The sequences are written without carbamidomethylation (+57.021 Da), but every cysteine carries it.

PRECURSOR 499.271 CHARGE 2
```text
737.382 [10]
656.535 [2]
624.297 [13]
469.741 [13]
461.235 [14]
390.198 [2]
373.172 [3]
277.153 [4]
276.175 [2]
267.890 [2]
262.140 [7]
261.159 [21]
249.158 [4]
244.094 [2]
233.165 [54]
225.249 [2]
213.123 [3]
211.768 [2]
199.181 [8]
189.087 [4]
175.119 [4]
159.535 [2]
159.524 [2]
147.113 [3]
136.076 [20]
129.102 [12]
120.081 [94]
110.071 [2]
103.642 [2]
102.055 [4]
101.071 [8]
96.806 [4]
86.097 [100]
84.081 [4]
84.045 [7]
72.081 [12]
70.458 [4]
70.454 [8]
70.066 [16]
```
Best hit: FLIYAQDK
Estimated confidence: near certain
Other candidates: none found
Modifications: none; Chemical formula: C48H72N10O13; Bonds covered: 6 of 7; Protein match: Cadherin-2 (CDH2, P19022); Residues: 102-109; Species: Homo sapiens; Precursor neutral mass: 996.527 Da; Residues whose order the peaks leave open: F1-L2
Ion assignments: 86.097 is imm L/I; 120.081 is imm F; 233.165 is a2; 261.159 is b2; 136.076 is imm Y; 461.235 is y4; 624.297 is y5; 129.102 is y1-18; 737.382 is y6; 101.071 is imm Q; 262.140 is y2; 84.045 is imm Q-17; 277.153 is int. IY; 84.081 is imm K-17; 249.158 is int. IY-28; 147.113 is y1; 373.172 is y3-17; 390.198 is y3; 244.094 is int. QD

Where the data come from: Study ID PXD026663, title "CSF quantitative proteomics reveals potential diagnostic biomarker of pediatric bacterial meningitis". Biological source: Homo sapiens. Experimental condition: material: cerebrospinal fluid. Cleavage enzyme: trypsin. Run on Q Exactive. Multiply charged fragments may be listed at their singly charged m/z, since the data were charge-deconvoluted.